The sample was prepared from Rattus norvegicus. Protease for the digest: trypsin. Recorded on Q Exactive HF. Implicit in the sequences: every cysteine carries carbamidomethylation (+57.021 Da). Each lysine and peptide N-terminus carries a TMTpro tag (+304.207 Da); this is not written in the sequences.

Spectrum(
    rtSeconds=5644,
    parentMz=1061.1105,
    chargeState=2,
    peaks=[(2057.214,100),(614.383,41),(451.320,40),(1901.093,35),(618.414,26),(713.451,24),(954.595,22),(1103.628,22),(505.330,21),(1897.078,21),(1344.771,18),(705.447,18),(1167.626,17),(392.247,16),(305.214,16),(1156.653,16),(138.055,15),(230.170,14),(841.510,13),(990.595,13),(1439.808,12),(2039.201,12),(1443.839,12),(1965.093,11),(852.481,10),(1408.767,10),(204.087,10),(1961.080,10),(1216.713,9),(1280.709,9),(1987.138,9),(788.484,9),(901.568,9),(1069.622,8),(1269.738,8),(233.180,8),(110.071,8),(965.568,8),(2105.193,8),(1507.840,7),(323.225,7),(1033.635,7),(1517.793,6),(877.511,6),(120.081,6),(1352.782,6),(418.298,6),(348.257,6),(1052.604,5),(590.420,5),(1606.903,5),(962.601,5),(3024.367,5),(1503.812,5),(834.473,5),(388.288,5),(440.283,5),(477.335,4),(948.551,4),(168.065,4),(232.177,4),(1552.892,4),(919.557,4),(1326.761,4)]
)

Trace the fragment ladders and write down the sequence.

The precursor m/z of 1061.1105 at charge 2+ translates to a neutral mass of 2120.206 Da.

y series read C-terminus first; origin at water plus a proton (19.018):
y1 451.320: +432.302 = K(+304.21)
y2 614.383: +163.063 = Y
y3 713.451: +99.068 = V
y4 841.510: +128.059 = Q
y5 954.595: +113.085 = L/I
y6 1069.622: +115.027 = D
y7 1156.653: +87.031 = S
y8 1269.738: +113.085 = L/I
y10 1503.812: +234.074 = possibly M(+15.99) + S (order not shown)
From the last y ion up to MH+: 617.40 = an unresolved gap

Stepping through the b ions from the N-terminus, beginning from a proton (1.007):
b1 392.247: +391.240 = S with the terminal +304.21
b2 505.330: +113.083 = L/I
b3 618.414: +113.084 = L/I
b4 705.447: +87.033 = S
b5 852.481: +147.034 = M(+15.99)
b6 965.568: +113.087 = L/I
b7 1052.604: +87.036 = S
b8 1167.626: +115.022 = D
b9 1280.709: +113.083 = L/I
b10 1408.767: +128.058 = Q
b11 1507.840: +99.073 = V
Remaining mass between the last b ion and MH+ - H2O: 595.36 = possibly K(+304.21) + Y (order not shown)

The peptide comes out as SLLSM[Oxidation]LSDLQVYK, calculated mass 2120.205 Da. The steps do not tell L from I, so the letters chosen there are not shown by the ladders.

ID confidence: 99%
Identified fragments: 451.320 = y1, 614.383 = y2, 713.451 = y3, 841.510 = y4, 954.595 = y5, 1069.622 = y6, 1156.653 = y7, 1269.738 = y8, 1503.812 = y10, 392.247 = b1, 505.330 = b2, 618.414 = b3, 705.447 = b4, 852.481 = b5, 965.568 = b6, 1052.604 = b7, 1167.626 = b8, 1280.709 = b9, 1408.767 = b10, 1507.840 = b11, 1352.782 = y9-CH4SO, 1439.808 = y10-CH4SO, 1552.892 = y11-CH4SO, 788.484 = b5-CH4SO, 834.473 = b5-H2O, 901.568 = b6-CH4SO, 1103.628 = b8-CH4SO, 1216.713 = b9-CH4SO, 1344.771 = b10-CH4SO, 1443.839 = b11-CH4SO, 1606.903 = b12-CH4SO, 477.335 = a2, 590.420 = a3, 305.214 = tag ion